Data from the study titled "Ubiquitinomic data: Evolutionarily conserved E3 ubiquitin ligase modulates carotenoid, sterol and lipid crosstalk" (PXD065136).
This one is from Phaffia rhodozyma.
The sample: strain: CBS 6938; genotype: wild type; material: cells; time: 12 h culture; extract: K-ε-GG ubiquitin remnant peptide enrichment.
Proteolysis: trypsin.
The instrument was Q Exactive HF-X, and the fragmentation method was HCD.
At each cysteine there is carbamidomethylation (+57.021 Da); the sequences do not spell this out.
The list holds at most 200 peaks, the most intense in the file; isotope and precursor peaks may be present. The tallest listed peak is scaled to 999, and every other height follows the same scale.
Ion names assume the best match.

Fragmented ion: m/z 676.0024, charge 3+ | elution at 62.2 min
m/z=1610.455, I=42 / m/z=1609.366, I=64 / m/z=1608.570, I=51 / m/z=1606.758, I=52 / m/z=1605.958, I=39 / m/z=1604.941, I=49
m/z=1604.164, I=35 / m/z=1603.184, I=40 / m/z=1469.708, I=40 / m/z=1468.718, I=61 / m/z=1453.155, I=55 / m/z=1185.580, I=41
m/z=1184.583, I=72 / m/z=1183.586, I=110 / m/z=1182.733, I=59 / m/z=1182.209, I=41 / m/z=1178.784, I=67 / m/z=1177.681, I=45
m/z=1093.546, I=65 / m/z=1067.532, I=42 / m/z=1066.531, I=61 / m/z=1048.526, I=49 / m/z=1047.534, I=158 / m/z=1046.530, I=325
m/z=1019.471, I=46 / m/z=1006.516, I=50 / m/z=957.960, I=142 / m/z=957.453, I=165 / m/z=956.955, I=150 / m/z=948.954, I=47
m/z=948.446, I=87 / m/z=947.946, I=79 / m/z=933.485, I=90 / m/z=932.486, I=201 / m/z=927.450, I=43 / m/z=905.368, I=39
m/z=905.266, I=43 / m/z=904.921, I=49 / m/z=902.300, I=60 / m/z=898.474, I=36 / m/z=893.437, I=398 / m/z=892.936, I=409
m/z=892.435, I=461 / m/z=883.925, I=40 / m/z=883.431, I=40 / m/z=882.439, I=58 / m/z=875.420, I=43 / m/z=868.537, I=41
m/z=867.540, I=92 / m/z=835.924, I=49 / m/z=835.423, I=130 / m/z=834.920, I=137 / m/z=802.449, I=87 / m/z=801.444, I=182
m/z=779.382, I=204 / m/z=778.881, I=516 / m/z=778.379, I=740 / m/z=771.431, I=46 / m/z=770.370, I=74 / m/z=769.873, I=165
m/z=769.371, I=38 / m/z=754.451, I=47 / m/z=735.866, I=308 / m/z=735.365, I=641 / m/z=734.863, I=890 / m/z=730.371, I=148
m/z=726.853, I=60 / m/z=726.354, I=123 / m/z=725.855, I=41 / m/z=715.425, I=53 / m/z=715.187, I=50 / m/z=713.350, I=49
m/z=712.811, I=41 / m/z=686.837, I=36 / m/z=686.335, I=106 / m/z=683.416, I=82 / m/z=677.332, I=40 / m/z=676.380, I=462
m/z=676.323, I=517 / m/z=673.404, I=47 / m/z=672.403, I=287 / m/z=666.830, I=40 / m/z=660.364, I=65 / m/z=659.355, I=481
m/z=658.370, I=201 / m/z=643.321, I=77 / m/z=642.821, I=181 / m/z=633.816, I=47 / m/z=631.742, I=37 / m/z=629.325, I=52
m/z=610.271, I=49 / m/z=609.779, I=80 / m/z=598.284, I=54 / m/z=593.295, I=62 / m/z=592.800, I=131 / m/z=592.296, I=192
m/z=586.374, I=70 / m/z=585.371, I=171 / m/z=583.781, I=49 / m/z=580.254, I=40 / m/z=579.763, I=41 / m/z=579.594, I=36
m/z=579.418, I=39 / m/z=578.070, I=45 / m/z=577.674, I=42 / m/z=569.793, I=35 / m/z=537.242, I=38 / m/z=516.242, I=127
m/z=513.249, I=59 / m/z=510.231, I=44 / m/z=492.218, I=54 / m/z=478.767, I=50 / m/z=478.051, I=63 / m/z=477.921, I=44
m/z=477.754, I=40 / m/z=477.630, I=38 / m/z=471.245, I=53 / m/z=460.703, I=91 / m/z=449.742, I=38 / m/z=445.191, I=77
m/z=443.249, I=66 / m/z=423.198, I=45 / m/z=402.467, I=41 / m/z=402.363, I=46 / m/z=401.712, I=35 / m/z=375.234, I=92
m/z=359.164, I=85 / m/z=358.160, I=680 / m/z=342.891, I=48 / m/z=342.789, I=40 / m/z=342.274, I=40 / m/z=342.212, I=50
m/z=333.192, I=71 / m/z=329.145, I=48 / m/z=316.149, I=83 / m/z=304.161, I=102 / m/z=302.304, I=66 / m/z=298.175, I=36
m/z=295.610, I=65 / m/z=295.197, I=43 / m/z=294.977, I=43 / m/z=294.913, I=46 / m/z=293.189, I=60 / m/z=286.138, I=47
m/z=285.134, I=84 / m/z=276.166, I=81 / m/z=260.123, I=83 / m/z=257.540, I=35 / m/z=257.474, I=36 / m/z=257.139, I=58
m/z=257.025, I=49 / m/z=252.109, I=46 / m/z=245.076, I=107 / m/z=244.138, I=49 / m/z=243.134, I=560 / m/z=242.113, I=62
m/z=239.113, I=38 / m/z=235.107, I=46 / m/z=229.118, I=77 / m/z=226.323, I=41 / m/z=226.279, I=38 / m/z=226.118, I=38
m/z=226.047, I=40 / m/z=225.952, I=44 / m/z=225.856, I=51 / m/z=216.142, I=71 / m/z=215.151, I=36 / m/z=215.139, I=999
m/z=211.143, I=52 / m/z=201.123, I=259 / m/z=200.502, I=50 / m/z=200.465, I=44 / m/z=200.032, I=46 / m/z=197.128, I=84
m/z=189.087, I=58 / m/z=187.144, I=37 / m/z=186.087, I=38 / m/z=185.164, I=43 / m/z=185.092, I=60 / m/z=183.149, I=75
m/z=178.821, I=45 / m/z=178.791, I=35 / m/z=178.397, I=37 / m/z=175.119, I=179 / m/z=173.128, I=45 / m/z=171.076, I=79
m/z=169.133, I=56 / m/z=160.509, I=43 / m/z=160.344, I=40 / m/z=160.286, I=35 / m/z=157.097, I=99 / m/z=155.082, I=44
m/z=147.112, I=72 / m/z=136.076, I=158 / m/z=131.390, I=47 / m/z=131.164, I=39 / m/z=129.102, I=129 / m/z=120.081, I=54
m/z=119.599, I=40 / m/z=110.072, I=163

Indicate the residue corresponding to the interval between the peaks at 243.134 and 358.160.
The spacing comes out at 115.026. That corresponds to aspartate (D), residue mass 115.027.

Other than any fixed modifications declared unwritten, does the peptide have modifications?
No, nothing to report.

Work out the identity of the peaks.
215.14 [a2], 734.86 [y13 2+], 778.38 [y14 2+], 358.16 [b3], 735.37 [y13 2+ M+1], 243.13 [b2], 778.88 [y14 2+ M+1], 892.44 [y16 2+], 892.94 [y16 2+ M+1], 893.44 [y16 2+ M+2], 1046.53 [y9], 735.87 [y13 2+ M+2], 672.40 [y6], 201.12 [int. IS], 779.38 [y14 2+ M+2], 932.49 [y8], 592.30 [y10 2+], 801.44 [y7], 642.82 [y11 2+], 175.12 [y1], 585.37 [y5], 957.45 [y17 2+ M+1], 769.87 [y14-NH3 2+], 110.07 [immonium H], 1047.53 [y9 M+1], 956.96 [y17 2+], 957.96 [y17 2+ M+2], 834.92 [y15 2+], 592.80 [y10 2+ M+1], 835.42 [y15 2+ M+1], 726.35 [y13-NH3 2+], 1183.59 [y10], 245.08 [int. ED], 686.34 [y12 2+], 157.10 [int. SP-CO], 375.23 [y3], 933.49 [y8 M+1], 948.45 [y17-H2O 2+ M+1], 802.45 [y7 M+1], 359.16 [b3 M+1], 316.15 [int. DIS], 276.17 [y2], 171.08 [int. ST-H2O], 947.95 [y17-H2O 2+], 445.19 [int. EDIS], 643.32 [y11 2+ M+1], 229.12 [int. DI], 183.15 [int. PI-CO], 770.37 [y14-NH3 2+ M+1], 1184.58 [y10 M+1], 216.14 [a2 M+1], 586.37 [y5 M+1], 443.25 [a4], 1468.72 [y13], 293.19 [y5 2+], 185.09 [int. SP], 726.85 [y13-NH3 2+ M+1], 189.09 [int. ST], 471.25 [b4], 211.14 [int. PI], 583.78 [y10-NH3 2+], 244.14 [b2 M+1], 835.92 [y15 2+ M+2], 673.40 [y6 M+1], 286.14 [int. PST], 633.82 [y11-H2O 2+], 948.95 [y17-H2O 2+ M+2], 252.11 [int. HN], 173.13 [int. IS-CO], 423.20 [int. PSTH], 725.86 [y13-H2O 2+], 1185.58 [y10 M+2], 883.43 [y16-H2O 2+], 769.37 [y14-H2O 2+], 537.24 [int. PSTHN], 239.11 [int. TH], 686.84 [y12 2+ M+1], 298.18 [int. ISP]

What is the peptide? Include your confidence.
* LEDISPSTHNMESPIVTR (prob. 99%)

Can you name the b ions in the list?
b2, b3 and b4.

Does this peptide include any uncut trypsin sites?
It has none.

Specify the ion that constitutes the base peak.
That peak, m/z 215.139, is a2: the first 2 residues (LE), charge 1+, minus CO.

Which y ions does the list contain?
y1, y2, y3, y5, y6, y7, y8, y9, y10, y11, y12, y13, y14, y15, y16 and y17.